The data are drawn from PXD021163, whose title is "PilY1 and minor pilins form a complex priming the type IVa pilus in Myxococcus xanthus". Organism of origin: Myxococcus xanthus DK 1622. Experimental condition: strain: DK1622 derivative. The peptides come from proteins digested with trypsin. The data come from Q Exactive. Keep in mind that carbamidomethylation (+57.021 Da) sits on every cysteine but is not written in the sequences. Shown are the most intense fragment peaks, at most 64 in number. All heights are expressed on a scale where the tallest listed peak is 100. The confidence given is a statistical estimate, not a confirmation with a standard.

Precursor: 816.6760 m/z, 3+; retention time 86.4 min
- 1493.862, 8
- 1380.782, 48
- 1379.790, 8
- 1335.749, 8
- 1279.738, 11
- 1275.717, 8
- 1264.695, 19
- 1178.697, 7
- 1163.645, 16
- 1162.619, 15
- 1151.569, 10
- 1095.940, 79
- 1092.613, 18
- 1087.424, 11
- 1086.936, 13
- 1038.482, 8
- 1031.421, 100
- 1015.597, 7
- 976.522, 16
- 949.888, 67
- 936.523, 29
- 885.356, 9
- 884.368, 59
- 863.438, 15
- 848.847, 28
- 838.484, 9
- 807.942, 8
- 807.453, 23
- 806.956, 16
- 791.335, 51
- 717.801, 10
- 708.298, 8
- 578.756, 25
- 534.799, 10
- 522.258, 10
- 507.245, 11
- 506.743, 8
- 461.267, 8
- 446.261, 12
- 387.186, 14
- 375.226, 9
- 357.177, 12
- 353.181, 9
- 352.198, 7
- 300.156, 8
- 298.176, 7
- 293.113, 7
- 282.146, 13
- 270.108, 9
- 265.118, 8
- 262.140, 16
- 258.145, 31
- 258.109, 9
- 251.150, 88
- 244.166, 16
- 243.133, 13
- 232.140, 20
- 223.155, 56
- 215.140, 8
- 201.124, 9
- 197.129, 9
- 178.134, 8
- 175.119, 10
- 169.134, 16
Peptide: SGIEYMADFYDRYEEMSEGR
Est. probability: 0.99
Other possibilities: none close
Molecular formula: C105H150N26O38S2; Calculated mass: 2447.0046 Da; Precursor mass error: +0.7 ppm; Explained intensity: 47%; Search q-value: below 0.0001; From protein: Deoxyhypusine synthase family protein (MXAN_1678, Q1DBP3); Protein positions: 214-233; Organism: Myxococcus xanthus; Precursor neutral mass: 2447.006 Da
Marked peaks:
  175.119 y1
  215.140 int. IE-28
  232.140 y2
  243.133 int. IE
  258.145 b3
  265.118 int. EY-28
  282.146 int. GIE-18
  293.113 int. EY
  300.156 int. GIE
  387.186 b4
  578.756 y9^2
  708.298 y6
  717.801 y11^2
  791.335 y12^2
  848.847 y13^2
  884.368 y14^2
  949.888 y15^2
  1031.421 y16^2
  1086.936 y17-18^2
  1087.424 y17-17^2
  1095.940 y17^2